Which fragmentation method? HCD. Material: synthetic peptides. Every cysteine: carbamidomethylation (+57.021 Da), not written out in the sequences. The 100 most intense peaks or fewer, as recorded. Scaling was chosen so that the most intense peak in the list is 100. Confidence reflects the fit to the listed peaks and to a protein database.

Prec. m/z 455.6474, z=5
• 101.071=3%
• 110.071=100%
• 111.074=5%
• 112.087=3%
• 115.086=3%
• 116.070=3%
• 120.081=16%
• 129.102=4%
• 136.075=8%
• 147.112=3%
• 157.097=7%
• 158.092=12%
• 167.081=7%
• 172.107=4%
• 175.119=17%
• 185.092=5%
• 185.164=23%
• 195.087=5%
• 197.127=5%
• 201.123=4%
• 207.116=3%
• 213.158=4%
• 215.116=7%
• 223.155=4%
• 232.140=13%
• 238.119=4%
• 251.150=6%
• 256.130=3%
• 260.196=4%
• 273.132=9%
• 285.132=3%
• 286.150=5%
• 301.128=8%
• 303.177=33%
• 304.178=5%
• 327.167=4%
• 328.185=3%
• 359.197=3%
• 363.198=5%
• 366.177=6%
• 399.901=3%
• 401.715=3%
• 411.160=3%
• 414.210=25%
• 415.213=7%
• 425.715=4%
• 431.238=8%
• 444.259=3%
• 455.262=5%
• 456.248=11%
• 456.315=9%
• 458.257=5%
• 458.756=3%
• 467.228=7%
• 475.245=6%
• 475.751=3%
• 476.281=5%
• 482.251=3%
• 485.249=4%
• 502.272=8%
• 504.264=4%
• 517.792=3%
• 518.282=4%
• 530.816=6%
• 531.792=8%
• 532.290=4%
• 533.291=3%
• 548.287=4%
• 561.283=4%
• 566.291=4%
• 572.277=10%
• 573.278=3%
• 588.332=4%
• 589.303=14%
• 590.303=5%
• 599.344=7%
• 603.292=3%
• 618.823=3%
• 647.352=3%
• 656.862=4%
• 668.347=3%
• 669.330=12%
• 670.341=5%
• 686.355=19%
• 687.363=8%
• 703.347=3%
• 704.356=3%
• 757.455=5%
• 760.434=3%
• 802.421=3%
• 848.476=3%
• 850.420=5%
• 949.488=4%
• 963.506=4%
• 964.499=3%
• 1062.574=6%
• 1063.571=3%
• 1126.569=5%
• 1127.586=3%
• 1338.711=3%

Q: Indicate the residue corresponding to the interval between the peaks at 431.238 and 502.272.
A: Measured gap 71.034 versus residue mass 71.037: a match to alanine (A).

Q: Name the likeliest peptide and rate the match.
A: LVDLHTVHFIYHLPSAQAGR
Conf.: 99%
Not ruled out: nothing close

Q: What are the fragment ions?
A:
110.071	Imm-H
303.177	y3
414.210	y4-17
185.164	a2
686.355	y7
175.119	y1
120.081	Imm-F
589.303	y6
232.140	y2
158.092	y1-17
669.330	y7-17
572.277	y6-17
273.132	internal YH-28
136.075	Imm-Y
531.792	b9^2
502.272	y5
431.238	y4
687.363	y7+i
301.128	internal YH
215.116	y2-17
157.097	internal PS-28
415.213	y4-17+i
167.081	internal PS-18
1062.574	b9
251.150	internal LH
366.177	internal DLH
185.092	internal PS
458.257	b8^2
304.178	y3+i
590.303	y6+i
111.074	Imm-H+i
286.150	y3-17
532.290	b9^2+i
223.155	internal LH-28
566.291	y15^3
561.283	internal HFIY
485.249	y5-17
213.158	b2
238.119	internal PSA-18
588.332	b10^2
201.123	internal TV
112.087	Imm-R-17
668.347	y7-18
328.185	b3
256.130	internal PSA
458.756	b8^2+i
285.132	internal HF
760.434	b7-18
1063.571	b9+i
101.071	Imm-Q
573.278	y6-17+i
1338.711	b11

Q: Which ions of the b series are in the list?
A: b2, b3, b8, b9, b10 and b11.

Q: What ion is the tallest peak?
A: It is Imm-H at m/z 110.071: the immonium ion of histidine.